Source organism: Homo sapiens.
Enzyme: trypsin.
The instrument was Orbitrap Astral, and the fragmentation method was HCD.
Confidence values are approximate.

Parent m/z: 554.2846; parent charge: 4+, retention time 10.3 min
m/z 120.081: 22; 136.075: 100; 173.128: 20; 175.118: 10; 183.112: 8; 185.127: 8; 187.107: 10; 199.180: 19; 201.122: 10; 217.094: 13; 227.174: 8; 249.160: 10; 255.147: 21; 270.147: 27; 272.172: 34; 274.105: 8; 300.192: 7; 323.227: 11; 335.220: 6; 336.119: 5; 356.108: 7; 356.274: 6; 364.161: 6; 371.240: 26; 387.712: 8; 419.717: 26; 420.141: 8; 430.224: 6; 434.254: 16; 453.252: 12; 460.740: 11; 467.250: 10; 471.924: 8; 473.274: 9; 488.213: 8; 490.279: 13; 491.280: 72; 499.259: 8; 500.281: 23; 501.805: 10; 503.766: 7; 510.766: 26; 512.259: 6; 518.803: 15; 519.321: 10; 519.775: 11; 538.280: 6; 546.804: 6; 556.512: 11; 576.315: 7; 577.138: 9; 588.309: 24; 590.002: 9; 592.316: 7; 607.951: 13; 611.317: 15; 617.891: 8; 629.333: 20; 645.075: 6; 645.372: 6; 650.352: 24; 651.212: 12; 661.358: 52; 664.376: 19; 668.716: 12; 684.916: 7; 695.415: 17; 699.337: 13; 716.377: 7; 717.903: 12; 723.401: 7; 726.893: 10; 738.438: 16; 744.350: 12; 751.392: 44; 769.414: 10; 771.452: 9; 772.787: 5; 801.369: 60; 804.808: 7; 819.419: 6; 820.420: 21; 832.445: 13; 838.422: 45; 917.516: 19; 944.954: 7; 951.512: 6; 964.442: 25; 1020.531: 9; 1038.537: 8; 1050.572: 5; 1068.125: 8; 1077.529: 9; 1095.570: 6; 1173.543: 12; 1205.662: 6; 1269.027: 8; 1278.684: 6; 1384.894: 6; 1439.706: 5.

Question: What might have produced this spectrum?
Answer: (tmtpro)-EGPYSISVLYGDEEVPR
Est. probability: 0.99

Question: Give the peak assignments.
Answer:
imm. Y: 136.075
internal SI-CO: 173.128
y1: 175.118
internal SI-H2O: 183.112
internal SV: 187.107
internal SI: 201.122
y2-NH3: 255.147
y2: 272.172
internal ISV: 300.192
internal YGD: 336.119
y6-NH3^2: 364.161
y3: 371.240
b1: 434.254
b2-H2O: 473.274
b2: 491.280
y4: 500.281
y5-H2O: 611.317
y5: 629.333
a4: 723.401
y6: 744.350
b4: 751.392
y7: 801.369
b5-H2O: 820.420
b5: 838.422
b6: 951.512
y8: 964.442
b7-H2O: 1020.531
b7: 1038.537
y9: 1077.529